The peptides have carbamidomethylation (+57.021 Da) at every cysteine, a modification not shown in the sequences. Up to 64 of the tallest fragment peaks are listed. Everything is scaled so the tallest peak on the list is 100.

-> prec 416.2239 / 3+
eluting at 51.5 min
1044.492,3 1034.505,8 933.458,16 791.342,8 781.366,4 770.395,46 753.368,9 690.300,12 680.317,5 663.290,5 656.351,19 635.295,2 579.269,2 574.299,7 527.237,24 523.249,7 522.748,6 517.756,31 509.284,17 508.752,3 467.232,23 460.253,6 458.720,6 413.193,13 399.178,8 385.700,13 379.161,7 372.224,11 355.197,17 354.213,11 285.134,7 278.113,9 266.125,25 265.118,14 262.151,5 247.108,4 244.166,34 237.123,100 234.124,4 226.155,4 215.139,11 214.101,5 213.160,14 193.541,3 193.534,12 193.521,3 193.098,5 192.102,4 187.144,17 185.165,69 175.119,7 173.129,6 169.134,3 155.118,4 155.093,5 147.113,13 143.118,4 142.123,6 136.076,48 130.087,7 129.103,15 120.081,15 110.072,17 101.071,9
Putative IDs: {"VLTYNFHQPK": 0.99}
PTMs: none; Molecular formula: C59H87N15O15; Share of listed intensity explained: 84%; Protein match: Tripeptidyl-peptidase 2 (TPP2, P29144); Protein positions: 823-832; Neutral mass: 1245.650 Da; Order taken from the database: none
Labelled peaks:
| m/z | ion |
|---|---|
| 101.071 | imm Q |
| 110.072 | imm H |
| 120.081 | imm F |
| 129.103 | y1-H2O |
| 130.087 | y1-NH3 |
| 136.076 | imm Y |
| 147.113 | y1 |
| 185.165 | a2 |
| 187.144 | int LT-CO |
| 213.160 | b2 |
| 215.139 | int LT |
| 226.155 | y2-H2O |
| 237.123 | int TY-CO |
| 244.166 | y2 |
| 247.108 | int TY-H2O |
| 265.118 | int TY |
| 266.125 | int HQ |
| 278.113 | int YN |
| 285.134 | int FH |
| 354.213 | y3-H2O |
| 355.197 | y3-NH3 |
| 372.224 | y3 |
| 379.161 | int TYN |
| 385.700 | y6²⁺ |
| 399.178 | int NFH |
| 413.193 | int FHQ |
| 458.720 | y7-NH3²⁺ |
| 467.232 | y7²⁺ |
| 508.752 | y8-H2O²⁺ |
| 509.284 | y4 |
| 517.756 | y8²⁺ |
| 527.237 | int NFHQ |
| 574.299 | y9²⁺ |
| 656.351 | y5 |
| 753.368 | y6-NH3 |
| 770.395 | y6 |
| 933.458 | y7 |
| 1034.505 | y8 |

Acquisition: The sample was prepared from Homo sapiens. The sample: material: saliva; clinical group: healthy; fraction: 2. MS2 fragmentation method: HCD.